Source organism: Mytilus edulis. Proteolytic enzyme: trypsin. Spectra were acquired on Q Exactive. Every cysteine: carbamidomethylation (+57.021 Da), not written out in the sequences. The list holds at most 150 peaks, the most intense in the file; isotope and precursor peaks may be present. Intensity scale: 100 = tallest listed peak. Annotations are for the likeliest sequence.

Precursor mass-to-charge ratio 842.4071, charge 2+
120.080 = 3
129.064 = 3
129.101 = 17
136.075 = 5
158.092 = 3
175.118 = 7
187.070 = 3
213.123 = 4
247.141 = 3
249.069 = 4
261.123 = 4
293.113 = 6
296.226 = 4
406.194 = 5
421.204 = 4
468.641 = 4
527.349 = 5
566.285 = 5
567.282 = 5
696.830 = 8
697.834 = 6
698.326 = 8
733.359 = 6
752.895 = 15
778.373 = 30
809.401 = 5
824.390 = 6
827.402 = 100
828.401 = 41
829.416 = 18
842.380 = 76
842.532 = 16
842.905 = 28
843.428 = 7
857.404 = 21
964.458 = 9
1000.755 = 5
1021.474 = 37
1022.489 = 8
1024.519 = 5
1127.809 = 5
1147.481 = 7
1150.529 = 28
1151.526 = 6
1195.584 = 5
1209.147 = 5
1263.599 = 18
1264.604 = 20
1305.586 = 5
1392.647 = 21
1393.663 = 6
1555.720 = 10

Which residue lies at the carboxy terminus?
Arginine, written R.

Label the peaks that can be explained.
175.12 y1+ +R
567.28 y5+
827.40 y7+ +PY
964.46 y8+ +H
1021.47 y9+ +G
1150.53 y10+ +E
1263.60 y11+ +L
1392.65 y12+ +E
696.83 y12++
1555.72 y13+ +Y
778.37 y13++
421.20 b3+ +KYE
857.40 b7+
1264.60 b10+ +PYF
158.09 y1-NH3+
809.40 y7-H2O+
829.42 a7+
187.07 int. EG
261.12 int. PY
293.11 int. YE
406.19 int. YEL
120.08 imm. F
136.08 imm. Y
828.40 y7+ M+1
1151.53 y10+ M+1

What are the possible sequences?
KYELEGHPYFSSAR
Estimated confidence: 0.99
Also possible: none

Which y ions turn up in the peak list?
y1, y5, y7, y8, y9, y10, y11, y12 and y13.

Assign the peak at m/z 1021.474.
Ion: y9+. m/z: 1021.474. Corresponds to the last 9 residues (GHPYFSSAR), charge 1+.